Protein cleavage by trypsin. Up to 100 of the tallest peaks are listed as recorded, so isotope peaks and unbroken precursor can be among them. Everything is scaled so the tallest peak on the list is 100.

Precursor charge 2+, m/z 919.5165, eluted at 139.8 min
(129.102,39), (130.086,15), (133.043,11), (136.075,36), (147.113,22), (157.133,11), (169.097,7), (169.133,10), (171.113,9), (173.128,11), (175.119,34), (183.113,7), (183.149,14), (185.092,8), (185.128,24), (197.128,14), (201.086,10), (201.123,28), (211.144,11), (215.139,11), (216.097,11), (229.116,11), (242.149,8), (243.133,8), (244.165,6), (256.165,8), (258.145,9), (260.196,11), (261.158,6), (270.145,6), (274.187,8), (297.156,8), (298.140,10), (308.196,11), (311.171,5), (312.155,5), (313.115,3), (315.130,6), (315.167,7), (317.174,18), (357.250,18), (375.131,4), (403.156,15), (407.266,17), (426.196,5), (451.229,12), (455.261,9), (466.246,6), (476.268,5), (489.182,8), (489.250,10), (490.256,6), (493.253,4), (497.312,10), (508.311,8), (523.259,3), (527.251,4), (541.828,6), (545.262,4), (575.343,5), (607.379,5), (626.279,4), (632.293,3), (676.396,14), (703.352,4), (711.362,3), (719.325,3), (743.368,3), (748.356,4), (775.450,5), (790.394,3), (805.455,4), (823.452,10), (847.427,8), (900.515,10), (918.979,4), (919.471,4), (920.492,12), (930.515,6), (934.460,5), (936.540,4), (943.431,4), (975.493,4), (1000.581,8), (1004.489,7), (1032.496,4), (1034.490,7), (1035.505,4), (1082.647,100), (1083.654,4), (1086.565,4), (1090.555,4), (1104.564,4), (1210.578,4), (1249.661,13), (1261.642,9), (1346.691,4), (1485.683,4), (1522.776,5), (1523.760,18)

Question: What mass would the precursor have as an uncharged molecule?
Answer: Computed: 1837.018 Da. Method: (m/z − 1.00728) × 2.

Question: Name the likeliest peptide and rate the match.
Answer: ALAENSGLPPIVTVSELK [99%]

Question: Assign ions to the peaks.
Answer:
| m/z | ion |
|---|---|
| 147.11 | y1 |
| 260.20 | y2 |
| 476.27 | y4 |
| 575.34 | y5 |
| 676.40 | y6 |
| 775.45 | y7 |
| 1082.65 | y10 |
| 541.83 | y10++ |
| 185.13 | b2 |
| 256.17 | b3 |
| 129.10 | y1-H2O |
| 130.09 | y1-NH3 |
| 626.28 | b7-NH3 |
| 157.13 | a2 |
| 258.15 | SGL internal |
| 308.20 | LPP internal |
| 315.13 | AEN internal |
| 407.27 | PPIV internal |
| 508.31 | PPIVT internal |
| 607.38 | PPIVTV internal |
| 1083.65 | y10 isotope |

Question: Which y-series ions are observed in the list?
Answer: y1, y2, y4, y5, y6, y7 and y10.

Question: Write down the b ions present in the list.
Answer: b2 and b3.

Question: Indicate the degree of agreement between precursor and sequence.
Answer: The error is -0.7 ppm relative to the theoretical m/z of 919.5171.

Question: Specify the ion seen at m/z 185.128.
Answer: That peak, m/z 185.128, is b2: the first 2 residues (AL), charge 1+.